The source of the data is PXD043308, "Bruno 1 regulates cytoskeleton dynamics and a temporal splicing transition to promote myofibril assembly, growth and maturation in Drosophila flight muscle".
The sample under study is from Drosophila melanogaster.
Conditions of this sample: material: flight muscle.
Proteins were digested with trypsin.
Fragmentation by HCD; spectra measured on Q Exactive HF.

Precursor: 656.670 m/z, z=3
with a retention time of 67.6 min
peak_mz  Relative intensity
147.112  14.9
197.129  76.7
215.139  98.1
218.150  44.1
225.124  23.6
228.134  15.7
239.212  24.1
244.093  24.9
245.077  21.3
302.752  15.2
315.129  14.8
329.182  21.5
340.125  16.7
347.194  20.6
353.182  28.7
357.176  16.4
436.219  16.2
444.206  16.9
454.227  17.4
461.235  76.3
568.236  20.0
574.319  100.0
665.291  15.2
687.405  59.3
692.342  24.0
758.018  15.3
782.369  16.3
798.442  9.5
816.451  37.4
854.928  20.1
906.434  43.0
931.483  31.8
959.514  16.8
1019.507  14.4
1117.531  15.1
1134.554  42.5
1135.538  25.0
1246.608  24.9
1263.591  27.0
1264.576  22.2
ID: ELQTLHSDLDELLNEAK
P(correct): 99%
Chemical formula: C84H138N22O32 | Monoisotopic mass: 1966.9848 Da | Matched intensity: 80% | Cleavages seen: 10 of 16 | Neutral mass: 1966.988 Da | Cleavage: one end was not made by the enzyme
Assigned peaks: y1 (147.112), a2 (215.139), y2 (218.150), b2-H2O (225.124), int LN (228.134), int NE (244.093), int DE (245.077), int NEA (315.129), y3-H2O (329.182), int HSD (340.125), y3 (347.194), b3-H2O (353.182), int LNE (357.176), y4-NH3 (444.206), b4-H2O (454.227), y4 (461.235), y5 (574.319), y6 (687.405), y12++ (692.342), y7-H2O (798.442), y7 (816.451), y15-NH3++ (854.928), b8-H2O (906.434), y8 (931.483), b9-H2O (1019.507), b10-H2O (1134.554), b10-NH3 (1135.538), y11 (1246.608), b11-H2O (1263.591), b11-NH3 (1264.576)